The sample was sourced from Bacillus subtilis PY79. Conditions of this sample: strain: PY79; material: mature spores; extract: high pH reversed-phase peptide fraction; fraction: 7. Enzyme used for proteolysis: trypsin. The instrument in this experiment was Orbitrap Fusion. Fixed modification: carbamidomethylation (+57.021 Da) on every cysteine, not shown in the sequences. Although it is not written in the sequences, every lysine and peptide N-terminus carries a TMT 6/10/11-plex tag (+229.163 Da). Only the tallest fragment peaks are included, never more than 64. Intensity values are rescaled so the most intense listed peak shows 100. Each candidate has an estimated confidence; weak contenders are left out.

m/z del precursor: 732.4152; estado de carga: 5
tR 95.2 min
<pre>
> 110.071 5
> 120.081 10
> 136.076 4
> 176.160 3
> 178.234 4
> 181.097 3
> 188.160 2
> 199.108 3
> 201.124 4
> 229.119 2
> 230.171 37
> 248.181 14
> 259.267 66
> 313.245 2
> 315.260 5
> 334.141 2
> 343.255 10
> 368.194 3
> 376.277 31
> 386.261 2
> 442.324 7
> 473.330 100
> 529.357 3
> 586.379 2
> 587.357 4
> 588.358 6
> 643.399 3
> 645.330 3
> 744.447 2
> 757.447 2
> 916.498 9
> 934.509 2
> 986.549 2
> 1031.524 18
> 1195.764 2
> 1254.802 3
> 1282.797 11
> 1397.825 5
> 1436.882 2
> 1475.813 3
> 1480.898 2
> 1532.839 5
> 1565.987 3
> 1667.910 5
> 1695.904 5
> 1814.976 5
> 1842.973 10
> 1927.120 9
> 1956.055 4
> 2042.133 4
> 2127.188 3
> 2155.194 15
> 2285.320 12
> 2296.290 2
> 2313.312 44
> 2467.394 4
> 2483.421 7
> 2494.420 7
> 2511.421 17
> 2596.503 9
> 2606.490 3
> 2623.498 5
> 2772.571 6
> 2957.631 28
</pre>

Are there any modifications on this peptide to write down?
None to report.

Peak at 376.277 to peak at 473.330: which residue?
A gap of 97.053 fits proline (P), residue mass 97.053.

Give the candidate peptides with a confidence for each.
LVSGGTGDDSKGYFIKPTIFADLDPK [very strong, 99%]

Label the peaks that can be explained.
* 120.081 = imm F
* 136.076 = imm Y
* 181.097 = int PT-H2O
* 199.108 = int PT
* 201.124 = int DL-CO
* 229.119 = int DL
* 230.171 = whole tag
* 315.260 = a(1)
* 334.141 = int FAD
* 343.255 = b(1)
* 376.277 = y(1)
* 442.324 = b(2)
* 473.330 = y(2)
* 529.357 = b(3)
* 586.379 = b(4)
* 588.358 = y(3)
* 643.399 = b(5)
* 645.330 = int PTIFAD
* 744.447 = b(6)
* 916.498 = b(8)
* 986.549 = b(22)+++
* 1031.524 = b(9)
* 1475.813 = b(11)
* 1532.839 = b(12)
* 1667.910 = a(13)
* 1695.904 = b(13)
* 1814.976 = a(14)
* 1842.973 = b(14)
* 1956.055 = b(15)
* 2285.320 = a(16)
* 2296.290 = b(16)-NH3
* 2313.312 = b(16)
* 2483.421 = a(18)
* 2511.421 = b(18)
* 2606.490 = b(19)-H2O
* 2957.631 = b(22)

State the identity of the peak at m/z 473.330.
Peak m/z 473.330 -> y(2): the last 2 residues (PK), charge 1+.

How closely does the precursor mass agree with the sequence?
Error -2.2 ppm vs. calculated m/z 732.4168.